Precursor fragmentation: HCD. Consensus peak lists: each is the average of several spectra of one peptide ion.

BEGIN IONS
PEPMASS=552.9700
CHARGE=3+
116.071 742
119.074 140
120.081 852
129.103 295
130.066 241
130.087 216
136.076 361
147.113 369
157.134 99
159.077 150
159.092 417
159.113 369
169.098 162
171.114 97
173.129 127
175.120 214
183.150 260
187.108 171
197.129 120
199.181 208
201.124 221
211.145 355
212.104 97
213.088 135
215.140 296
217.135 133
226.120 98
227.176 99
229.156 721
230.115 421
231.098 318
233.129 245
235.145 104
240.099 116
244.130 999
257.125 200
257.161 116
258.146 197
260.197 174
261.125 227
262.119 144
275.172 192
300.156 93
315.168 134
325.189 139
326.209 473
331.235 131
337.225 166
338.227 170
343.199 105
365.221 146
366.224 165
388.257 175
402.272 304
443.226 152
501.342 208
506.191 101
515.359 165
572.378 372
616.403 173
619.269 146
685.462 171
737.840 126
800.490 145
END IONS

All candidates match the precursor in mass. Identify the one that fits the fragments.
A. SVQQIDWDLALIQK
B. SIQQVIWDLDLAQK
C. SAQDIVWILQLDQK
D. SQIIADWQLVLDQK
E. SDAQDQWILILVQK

SVQQIDWDLALIQK, candidate A. Ion types: b and y; matched: 10 for A, 3 for B, 3 for C, 2 for D and 2 for E.

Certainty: 99%
Ion assignments: y(1) at 147.113 | y(2) at 275.172 | y(3) at 388.257 | y(4) at 501.342 | y(5) at 572.378 | y(6) at 685.462 | y(7) at 800.490 | b(2) at 187.108 | b(3) at 315.168 | b(4) at 443.226 | y(1)-H2O at 129.103 | y(1)-NH3 at 130.087 | y(2)-H2O at 257.161 | y(2)-NH3 at 258.146 | b(2)-H2O at 169.098 | a(2) at 159.113 | internal DLA at 300.156 | imm W at 159.092